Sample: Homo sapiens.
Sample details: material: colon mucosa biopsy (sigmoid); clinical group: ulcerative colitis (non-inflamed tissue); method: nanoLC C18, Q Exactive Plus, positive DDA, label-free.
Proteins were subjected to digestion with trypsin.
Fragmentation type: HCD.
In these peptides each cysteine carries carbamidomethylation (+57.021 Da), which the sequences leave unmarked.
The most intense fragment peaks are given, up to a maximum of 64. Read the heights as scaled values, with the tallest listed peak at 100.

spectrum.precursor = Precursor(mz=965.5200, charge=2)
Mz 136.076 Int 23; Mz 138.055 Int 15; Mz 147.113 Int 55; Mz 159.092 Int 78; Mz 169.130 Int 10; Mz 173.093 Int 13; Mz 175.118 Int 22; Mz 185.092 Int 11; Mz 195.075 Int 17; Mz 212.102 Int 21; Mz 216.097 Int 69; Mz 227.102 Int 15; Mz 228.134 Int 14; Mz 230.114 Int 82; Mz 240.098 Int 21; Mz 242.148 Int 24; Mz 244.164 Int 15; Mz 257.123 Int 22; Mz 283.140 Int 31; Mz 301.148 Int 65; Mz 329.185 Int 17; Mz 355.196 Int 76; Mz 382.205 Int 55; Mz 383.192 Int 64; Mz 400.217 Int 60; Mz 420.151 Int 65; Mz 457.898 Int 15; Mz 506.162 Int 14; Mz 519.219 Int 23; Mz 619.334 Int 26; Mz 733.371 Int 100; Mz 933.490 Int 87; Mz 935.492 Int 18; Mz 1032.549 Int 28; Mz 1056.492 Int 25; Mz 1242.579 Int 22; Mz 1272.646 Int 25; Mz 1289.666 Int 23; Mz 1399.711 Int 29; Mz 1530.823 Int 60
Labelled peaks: y1 +K 147.113, y5 619.334, y6 +N 733.371, y8 +TV 933.490, y9 +V 1032.549, b2 +QT 230.114, b3 +A 301.148, b4 +V 400.217, y12-17 1399.711, b2-18 212.102, b3-18 283.140, b4-18 382.205, b4-17 383.192, TA internal 173.093, NT internal 216.097, QV internal 228.134, LQ internal 242.148, QQ internal 257.123
Top candidate: QTAVLQQQVTVNTEELK picked at isotope +1
Conf.: 0.40
Could also be: QTAVLQQQ[Deamidated]VTVNTEELK [0.25]; QTAVLQQ[Deamidated]QVTVNTEELK [0.25]
Source protein: Keratin, type I cytoskeletal 20 (KRT20, P35900); Residues: 264-280